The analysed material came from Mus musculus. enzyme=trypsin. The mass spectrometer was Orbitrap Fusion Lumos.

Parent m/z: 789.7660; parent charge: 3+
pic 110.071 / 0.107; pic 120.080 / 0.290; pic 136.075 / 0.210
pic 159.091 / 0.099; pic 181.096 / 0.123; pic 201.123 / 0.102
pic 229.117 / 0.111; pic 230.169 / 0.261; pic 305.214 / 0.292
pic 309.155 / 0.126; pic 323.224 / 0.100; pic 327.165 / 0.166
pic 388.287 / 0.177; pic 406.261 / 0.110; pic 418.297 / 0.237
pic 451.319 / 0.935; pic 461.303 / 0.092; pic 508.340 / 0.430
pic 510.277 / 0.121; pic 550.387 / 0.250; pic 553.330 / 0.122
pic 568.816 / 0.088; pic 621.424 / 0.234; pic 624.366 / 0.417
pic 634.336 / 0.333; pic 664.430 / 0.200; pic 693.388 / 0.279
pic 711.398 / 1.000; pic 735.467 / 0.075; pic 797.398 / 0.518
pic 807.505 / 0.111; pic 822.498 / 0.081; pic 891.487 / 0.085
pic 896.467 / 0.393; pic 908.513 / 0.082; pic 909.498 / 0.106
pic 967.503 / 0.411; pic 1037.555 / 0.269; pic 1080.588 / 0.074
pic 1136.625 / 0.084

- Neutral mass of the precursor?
  It comes to 2366.276 Da, via (m/z − 1.00728) × 3.

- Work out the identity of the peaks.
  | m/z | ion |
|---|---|
| 451.319 | y1 |
| 550.387 | y2 |
| 664.430 | y3 |
| 735.467 | y4 |
| 822.498 | y5 |
| 406.261 | b1 |
| 553.330 | b2 |
| 624.366 | b3 |
| 711.398 | b4 |
| 909.498 | b6 |
| 1037.555 | b7 |
| 1136.625 | b8 |
| 693.388 | b4-H2O |
| 891.487 | b6-H2O |
| 309.155 | internal-PTQ-H2O |
| 327.165 | internal-PTQ |
| 120.080 | imm F |
| 305.214 | whole tag |

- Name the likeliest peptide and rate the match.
  #1 [TMTpro]-TFASPTQVFFDSANVK[TMTpro] [0.99]